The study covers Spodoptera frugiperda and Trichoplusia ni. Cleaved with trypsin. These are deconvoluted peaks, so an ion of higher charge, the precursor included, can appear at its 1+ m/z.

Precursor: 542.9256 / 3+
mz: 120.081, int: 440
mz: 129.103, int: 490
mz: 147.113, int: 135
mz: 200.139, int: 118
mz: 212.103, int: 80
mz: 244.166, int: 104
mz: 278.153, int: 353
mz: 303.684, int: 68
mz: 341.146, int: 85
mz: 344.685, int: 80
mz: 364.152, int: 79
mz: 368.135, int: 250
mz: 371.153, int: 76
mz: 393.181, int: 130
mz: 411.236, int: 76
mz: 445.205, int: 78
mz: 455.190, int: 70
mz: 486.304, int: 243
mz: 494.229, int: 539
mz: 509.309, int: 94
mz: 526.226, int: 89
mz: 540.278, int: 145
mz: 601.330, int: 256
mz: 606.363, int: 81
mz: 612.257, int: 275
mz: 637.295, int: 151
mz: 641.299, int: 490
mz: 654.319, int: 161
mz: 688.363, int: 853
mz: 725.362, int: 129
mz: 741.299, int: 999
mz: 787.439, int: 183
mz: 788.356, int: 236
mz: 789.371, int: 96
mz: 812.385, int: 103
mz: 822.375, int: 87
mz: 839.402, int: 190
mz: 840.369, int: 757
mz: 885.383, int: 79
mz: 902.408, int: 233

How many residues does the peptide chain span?
A total of 14 residues.

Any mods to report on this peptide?
No modification to report.

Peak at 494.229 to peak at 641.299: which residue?
For a gap of 147.070, the match is phenylalanine (F), with residue mass 147.068.

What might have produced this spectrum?
KAPNENANFFTDMK (confidence 0.99)

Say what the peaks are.
120.081 immonium F
129.103 y(1)-H2O
147.113 y(1)
200.139 b(2)
212.103 internal PN
278.153 y(2)
341.146 internal PNE
364.152 internal FTD
393.181 y(3)
411.236 b(4)
455.190 internal PNEN
494.229 y(4)
526.226 internal PNENA
540.278 b(5)
637.295 b(6)-NH3
641.299 y(5)
654.319 b(6)
725.362 b(7)
822.375 b(8)-NH3
839.402 b(8)
885.383 y(7)-NH3
902.408 y(7)

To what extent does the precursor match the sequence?
The computed m/z is 542.9242; the error is therefore +2.6 ppm.